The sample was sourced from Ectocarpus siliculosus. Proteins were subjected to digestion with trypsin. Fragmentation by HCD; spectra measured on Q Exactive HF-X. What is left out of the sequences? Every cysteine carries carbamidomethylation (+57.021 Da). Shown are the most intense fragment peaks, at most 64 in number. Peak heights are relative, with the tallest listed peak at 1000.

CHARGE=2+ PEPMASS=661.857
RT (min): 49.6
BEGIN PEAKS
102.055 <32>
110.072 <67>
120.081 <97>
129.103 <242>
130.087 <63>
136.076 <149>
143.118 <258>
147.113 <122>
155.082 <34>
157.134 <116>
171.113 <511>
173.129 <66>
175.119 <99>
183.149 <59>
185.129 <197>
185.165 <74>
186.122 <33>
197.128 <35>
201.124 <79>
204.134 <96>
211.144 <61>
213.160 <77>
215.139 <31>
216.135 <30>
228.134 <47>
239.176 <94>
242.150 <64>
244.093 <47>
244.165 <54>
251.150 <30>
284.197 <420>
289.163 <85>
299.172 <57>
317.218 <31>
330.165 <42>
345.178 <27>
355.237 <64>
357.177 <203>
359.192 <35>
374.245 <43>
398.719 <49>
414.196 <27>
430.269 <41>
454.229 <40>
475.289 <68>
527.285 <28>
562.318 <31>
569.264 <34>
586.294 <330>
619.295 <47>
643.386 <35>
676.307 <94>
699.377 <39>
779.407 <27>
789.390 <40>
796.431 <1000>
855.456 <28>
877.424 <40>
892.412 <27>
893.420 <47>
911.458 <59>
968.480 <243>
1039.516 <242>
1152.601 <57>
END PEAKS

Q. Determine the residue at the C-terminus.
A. Arginine, R.

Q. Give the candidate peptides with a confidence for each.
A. AVIAGDPLPAENR, probability 0.99

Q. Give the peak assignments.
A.
  796.431 y7
  171.113 b2
  284.197 b3
  586.294 y5
  143.118 a2
  968.480 y9
  1039.516 y10
  357.177 internal IAGD
  185.129 internal IA
  157.134 internal IA-CO
  175.119 y1
  289.163 y2
  213.160 internal VI
  185.165 internal VI-CO
  242.150 internal IAG
  355.237 b4
  211.144 internal PL
  183.149 internal PL-CO
  911.458 y8
  1152.601 y11
  398.719 y7^2+
  244.093 internal EN
  699.377 y6
  569.264 y5-NH3
  102.055 imm E
  527.285 b6
  779.407 y7-NH3

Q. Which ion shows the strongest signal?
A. m/z 796.431 is assigned as y7, that is, the last 7 residues (PLPAENR), charge 1+.